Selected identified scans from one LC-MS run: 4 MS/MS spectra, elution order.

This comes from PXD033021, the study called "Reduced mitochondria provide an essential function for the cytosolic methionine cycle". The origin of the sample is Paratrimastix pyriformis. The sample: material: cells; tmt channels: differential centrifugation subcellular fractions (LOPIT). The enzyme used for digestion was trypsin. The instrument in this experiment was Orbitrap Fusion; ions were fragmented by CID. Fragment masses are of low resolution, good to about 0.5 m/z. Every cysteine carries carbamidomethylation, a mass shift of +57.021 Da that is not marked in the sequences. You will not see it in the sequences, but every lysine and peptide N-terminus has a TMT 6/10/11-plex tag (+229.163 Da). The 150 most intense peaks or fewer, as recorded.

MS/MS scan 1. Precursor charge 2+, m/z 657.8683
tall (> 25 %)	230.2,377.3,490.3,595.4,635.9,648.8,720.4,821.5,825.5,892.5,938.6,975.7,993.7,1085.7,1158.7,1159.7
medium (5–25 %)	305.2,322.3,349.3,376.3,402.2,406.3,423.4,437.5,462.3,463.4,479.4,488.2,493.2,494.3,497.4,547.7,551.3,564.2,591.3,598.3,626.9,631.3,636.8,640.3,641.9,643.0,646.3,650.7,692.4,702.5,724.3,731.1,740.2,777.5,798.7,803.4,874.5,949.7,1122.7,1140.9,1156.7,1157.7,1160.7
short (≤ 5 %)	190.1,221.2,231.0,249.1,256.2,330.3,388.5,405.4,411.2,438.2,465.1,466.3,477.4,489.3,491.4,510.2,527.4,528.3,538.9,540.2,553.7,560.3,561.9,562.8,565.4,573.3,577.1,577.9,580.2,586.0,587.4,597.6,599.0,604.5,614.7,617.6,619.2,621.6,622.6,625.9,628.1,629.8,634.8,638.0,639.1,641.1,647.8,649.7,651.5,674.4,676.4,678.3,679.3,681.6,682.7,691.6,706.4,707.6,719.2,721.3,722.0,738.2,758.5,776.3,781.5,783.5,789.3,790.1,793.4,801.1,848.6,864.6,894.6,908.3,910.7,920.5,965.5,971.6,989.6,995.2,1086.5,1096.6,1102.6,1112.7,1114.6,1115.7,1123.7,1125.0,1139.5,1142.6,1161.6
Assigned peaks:
322.3: y2
423.4: y3
595.4: y5
724.3: y6
825.5: y7
938.6: y8
377.3: b1
490.3: b2
591.3: b3
720.4: b4
821.5: b5
892.5: b6
993.7: b7
1140.9: b8
305.2: y2-NH3
406.3: y3-NH3
706.4: y6-H2O
920.5: y8-H2O
573.3: b3-H2O
702.5: b4-H2O
803.4: b5-H2O
874.5: b6-H2O
1122.7: b8-H2O
349.3: a1
462.3: a2
692.4: a4
648.8: precursor-H2O^2
491.4: b2 13C
721.3: b4 13C
1123.7: b8-H2O 13C
Peptide candidates:
#1 FLTETATFR | 99%

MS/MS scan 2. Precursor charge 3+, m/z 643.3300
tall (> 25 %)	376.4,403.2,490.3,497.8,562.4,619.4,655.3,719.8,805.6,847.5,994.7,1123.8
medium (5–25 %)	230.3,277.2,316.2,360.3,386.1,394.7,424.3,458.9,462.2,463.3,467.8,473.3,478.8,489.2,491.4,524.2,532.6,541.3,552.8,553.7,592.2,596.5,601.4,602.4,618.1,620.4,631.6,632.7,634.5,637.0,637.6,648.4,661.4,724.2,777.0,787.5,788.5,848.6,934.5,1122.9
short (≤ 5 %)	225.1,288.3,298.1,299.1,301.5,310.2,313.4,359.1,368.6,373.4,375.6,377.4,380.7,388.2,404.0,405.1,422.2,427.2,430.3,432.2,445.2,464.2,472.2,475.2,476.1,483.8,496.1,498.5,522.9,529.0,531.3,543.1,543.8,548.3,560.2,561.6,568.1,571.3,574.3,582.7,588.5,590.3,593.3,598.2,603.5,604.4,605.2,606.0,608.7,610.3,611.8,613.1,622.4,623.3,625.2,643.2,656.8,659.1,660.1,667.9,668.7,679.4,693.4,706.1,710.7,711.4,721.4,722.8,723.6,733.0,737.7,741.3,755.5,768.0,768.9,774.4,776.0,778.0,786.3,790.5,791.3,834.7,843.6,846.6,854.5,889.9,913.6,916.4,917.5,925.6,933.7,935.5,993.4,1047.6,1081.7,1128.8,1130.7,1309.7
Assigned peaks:
376.4: y1
490.3: y2
619.4: y3
805.6: y4
403.2: y4^2
934.5: y5
467.8: y5^2
1081.7: y6
541.3: y6^2
847.5: b5
424.3: b5^2
994.7: b6
497.8: b6^2
1123.8: b7
562.4: b7^2
1309.7: b8
655.3: b8^2
777.0: b10^2
473.3: y2-NH3
602.4: y3-NH3
788.5: y4-NH3
532.6: y6-H2O^2
719.8: b9^2 or b4
377.4: y1 13C
491.4: y2 13C
603.5: y3-NH3 13C
848.6: b5 13C
935.5: y5 13C
Peptide candidates:
#1 TMWAQFEWENK | 99%

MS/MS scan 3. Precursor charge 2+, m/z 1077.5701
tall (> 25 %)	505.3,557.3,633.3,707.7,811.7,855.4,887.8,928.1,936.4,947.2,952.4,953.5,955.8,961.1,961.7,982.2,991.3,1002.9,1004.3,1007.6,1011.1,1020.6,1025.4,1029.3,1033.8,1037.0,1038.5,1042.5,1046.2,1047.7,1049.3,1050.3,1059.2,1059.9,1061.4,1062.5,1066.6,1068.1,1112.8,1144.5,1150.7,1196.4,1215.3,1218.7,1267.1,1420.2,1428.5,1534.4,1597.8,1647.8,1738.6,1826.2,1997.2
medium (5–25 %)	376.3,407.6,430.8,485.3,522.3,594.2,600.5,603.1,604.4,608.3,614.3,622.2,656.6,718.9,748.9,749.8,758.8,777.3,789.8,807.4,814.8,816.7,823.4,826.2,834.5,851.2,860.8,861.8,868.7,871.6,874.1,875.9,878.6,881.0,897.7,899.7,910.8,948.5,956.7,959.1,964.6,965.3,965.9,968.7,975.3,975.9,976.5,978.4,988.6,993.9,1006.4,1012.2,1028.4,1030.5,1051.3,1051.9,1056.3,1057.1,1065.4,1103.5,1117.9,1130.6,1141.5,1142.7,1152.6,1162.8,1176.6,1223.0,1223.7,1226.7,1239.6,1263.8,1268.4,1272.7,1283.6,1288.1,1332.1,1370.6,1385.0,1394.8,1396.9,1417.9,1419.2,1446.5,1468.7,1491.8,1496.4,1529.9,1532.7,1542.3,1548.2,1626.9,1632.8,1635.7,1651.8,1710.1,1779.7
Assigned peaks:
522.3: y4
807.4: y7
936.4: y8
1152.6: y10
1283.6: y11
1597.8: y15
557.3: b3
614.3: b4
871.6: b7
1103.5: b9
1218.7: b10
1632.8: b14
505.3: y4-NH3
Peptide candidates:
#1 VLDGSGLMTDEALTAIYR | 90%

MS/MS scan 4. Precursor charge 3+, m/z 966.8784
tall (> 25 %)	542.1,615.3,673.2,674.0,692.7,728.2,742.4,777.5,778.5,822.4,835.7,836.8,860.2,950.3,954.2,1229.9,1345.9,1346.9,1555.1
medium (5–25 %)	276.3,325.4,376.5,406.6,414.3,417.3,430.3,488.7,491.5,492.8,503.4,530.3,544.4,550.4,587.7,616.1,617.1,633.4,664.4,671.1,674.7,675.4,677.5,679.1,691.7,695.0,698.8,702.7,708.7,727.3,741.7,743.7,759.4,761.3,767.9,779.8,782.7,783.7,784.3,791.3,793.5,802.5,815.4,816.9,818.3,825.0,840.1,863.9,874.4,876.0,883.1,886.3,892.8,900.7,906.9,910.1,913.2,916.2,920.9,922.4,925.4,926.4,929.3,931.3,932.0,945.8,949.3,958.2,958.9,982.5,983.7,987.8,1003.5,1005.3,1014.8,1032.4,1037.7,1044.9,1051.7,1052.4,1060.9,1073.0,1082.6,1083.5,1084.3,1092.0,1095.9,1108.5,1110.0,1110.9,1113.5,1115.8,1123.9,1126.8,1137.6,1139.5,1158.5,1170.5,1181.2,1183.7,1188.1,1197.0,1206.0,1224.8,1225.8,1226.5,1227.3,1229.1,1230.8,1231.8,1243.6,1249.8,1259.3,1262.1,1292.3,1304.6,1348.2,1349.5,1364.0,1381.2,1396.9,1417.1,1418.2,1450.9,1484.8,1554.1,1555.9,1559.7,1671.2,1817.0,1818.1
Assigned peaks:
376.5: y1
675.4: y4
822.4: y5
1345.9: y10
1417.1: y11
835.7: y14^2
1817.0: y15
958.9: y16^2
1044.9: y18^2
406.6: b5^2
983.7: b7
1082.6: b8
542.1: b8^2
1229.9: b9
615.3: b9^2
692.7: b11^2
742.4: b12^2
1554.1: b13
777.5: b13^2
1206.0: b21^2
793.5: b5-H2O
783.7: a5
1083.5: b8 13C
1230.8: b9 13C
1818.1: y15 13C
Peptide candidates:
#1 FHALLGDVFPGVAPPEISFGELK | 99%